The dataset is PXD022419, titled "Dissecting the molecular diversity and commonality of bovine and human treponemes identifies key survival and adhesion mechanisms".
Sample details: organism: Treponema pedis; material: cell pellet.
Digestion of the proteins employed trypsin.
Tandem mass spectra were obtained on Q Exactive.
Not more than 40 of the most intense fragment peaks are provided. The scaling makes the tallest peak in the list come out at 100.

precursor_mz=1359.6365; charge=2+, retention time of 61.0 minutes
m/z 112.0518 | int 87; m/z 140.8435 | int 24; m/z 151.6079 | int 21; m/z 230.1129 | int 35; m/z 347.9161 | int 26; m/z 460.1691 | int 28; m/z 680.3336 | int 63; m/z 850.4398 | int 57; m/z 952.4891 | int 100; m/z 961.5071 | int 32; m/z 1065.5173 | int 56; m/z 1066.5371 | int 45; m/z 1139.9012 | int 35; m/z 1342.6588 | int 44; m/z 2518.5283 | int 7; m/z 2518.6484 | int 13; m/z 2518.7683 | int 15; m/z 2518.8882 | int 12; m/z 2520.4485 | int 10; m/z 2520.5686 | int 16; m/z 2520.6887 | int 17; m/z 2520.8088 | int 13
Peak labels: 680.3336 [y7]; 850.4398 [y9]; 230.1129 [b2]; 460.1691 [b4]
Peptide call: TQDDSGQTVGGPAYYISQGLGNSGFAK [0.60]; another sequence or form [0.40]